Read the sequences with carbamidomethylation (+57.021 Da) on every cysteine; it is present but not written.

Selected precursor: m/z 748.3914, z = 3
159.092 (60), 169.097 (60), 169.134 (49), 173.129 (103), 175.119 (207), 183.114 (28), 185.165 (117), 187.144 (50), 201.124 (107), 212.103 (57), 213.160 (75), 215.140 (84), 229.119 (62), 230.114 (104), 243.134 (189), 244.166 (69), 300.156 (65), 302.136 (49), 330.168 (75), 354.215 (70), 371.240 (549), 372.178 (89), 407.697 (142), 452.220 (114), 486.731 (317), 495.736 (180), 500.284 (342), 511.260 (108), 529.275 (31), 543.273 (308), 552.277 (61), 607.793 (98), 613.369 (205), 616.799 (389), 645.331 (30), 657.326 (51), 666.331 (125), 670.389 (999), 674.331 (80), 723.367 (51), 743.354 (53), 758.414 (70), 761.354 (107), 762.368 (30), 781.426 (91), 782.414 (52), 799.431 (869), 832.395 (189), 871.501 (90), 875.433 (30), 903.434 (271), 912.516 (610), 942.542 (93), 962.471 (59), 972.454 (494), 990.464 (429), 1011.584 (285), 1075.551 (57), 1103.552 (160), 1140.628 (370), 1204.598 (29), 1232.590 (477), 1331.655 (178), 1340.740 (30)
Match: RGPAEYSAASIEVLEGLEPVR, 99%
Mods: none; Monoisotopic mass: 2242.1594 Da; Share of listed intensity explained: 93%; Bond coverage: 15 of 20; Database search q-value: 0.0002; Measured neutral mass: 2242.152 Da; Residues whose order the peaks leave open: R1-E5, P19-V20
Assigned peaks: 169.10 int(PA), 173.13 int(SI-28), 175.12 y1, 183.11 int(SI-18), 185.17 int(VL-28), 201.12 int(SI), 212.10 int(SAA-18), 213.16 int(VL), 215.14 int(IE-28), 229.12 int(EV), 230.11 int(SAA), 243.13 int(IE), 300.16 int(LEG), 330.17 int(SIE), 354.22 y3-17, 371.24 y3, 372.18 b7-18(2+), 407.70 b8-18(2+), 452.22 b9(2+), 486.73 b10-18(2+), 495.74 b10(2+), 500.28 y4, 511.26 b5, 543.27 b11-18(2+), 552.28 b11(2+), 607.79 b12-18(2+), 613.37 y5, 616.80 b12(2+), 657.33 b13-18(2+), 666.33 b13(2+), 670.39 y6, 674.33 b6, 743.35 b7-18, 761.35 b7, 781.43 y7-18, 799.43 y7, 832.40 b8, 875.43 a9, 903.43 b9, 912.52 y8, 962.47 a10, 972.45 b10-18, 990.46 b10, 1011.58 y9, 1075.55 a11, 1103.55 b11, 1140.63 y10, 1204.60 a12, 1232.59 b12, 1331.66 b13, 1340.74 y12

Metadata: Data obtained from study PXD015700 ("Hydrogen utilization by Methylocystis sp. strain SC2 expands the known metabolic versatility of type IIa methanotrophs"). Sample origin: Methylocystis hydrogenophila. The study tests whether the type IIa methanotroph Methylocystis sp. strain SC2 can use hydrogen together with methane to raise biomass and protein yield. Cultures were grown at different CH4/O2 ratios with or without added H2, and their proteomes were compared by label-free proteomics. Sample details: strain: SC2; material: cells. Cleavage enzyme: trypsin. MS instrument: Q Exactive.